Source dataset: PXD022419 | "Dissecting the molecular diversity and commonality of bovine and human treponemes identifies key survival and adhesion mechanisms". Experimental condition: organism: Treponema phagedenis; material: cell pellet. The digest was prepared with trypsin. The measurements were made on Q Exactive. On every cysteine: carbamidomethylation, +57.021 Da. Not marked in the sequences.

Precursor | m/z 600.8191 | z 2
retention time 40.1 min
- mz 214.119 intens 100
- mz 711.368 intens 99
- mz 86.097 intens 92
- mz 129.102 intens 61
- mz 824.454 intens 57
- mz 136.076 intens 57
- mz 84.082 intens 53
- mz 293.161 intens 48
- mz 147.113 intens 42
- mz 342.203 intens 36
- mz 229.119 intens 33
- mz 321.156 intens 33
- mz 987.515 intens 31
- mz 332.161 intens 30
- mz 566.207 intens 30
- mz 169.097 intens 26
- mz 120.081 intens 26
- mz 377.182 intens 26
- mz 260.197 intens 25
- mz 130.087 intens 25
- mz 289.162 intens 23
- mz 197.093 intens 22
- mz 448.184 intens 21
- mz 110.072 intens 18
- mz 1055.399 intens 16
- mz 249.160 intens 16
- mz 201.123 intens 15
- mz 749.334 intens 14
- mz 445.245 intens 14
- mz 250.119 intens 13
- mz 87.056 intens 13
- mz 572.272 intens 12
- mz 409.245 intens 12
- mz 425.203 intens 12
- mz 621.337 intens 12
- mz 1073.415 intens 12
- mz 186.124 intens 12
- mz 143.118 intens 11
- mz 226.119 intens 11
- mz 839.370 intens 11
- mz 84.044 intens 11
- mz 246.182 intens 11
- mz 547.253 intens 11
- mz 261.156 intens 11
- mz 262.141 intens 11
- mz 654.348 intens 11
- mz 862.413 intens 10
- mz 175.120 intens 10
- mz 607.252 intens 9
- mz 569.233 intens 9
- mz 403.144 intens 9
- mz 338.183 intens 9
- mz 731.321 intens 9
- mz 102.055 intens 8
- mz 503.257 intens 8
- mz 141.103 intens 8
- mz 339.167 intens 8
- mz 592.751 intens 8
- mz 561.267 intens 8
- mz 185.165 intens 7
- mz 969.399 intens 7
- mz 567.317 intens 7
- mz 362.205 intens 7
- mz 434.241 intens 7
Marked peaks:
84.082  immonium K-NH3
86.097  immonium L/I
87.056  immonium N
129.102  y1-H2O
130.087  y1-NH3
136.076  immonium Y
147.113  y1
186.124  a2
197.093  b2-NH3
214.119  b2
246.182  y2
377.182  b3
409.245  y3
567.317  y5
654.348  y6
711.368  y7
824.454  y8
987.515  y9
Match: VNYLGSGTYVK (99%)
Modified residues: none
Chemical formula: C55H85N13O17
Share of listed intensity explained: 51%
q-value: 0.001
Cleavage: one end was not made by the enzyme